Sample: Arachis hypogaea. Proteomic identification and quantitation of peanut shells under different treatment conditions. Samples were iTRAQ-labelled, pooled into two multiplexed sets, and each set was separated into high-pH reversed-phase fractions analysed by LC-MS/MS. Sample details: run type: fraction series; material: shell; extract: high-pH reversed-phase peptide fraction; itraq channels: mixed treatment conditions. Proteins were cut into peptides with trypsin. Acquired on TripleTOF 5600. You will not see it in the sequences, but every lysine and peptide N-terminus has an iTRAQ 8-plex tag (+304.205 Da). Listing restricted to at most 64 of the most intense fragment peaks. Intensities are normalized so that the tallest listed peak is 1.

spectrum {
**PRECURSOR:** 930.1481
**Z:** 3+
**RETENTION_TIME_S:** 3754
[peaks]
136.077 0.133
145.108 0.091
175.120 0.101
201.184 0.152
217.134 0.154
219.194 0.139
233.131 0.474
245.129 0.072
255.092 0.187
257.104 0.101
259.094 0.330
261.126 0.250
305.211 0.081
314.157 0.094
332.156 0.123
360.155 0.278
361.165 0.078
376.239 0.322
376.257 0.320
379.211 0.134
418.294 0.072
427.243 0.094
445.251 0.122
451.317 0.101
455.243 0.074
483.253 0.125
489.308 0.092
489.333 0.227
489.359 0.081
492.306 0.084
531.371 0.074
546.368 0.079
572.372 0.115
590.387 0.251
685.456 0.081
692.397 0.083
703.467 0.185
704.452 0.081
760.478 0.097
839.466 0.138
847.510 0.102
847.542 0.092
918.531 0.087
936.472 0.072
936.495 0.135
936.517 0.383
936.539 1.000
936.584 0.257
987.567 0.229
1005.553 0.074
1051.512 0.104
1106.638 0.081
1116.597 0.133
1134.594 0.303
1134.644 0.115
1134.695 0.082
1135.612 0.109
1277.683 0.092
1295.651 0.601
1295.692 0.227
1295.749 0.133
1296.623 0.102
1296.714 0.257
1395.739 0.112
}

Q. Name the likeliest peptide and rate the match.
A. AITLGSGTEPYVPFDPFSILFGR - 0.99

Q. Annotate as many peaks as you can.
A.
136.077	immonium Y
175.120	y1
305.211	whole tag
360.155	internal PFD
376.257	b1
379.211	y3
489.333	b2
572.372	b3-H2O
590.387	b3
685.456	b4-H2O
692.397	y6
703.467	b4
760.478	b5
839.466	y7
847.510	b6
918.531	y8-H2O
936.539	y8
987.567	b8-H2O
1106.638	a9
1134.644	b9
1277.683	y11-H2O
1295.692	y11

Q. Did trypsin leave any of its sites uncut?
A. Missed cleavages: none.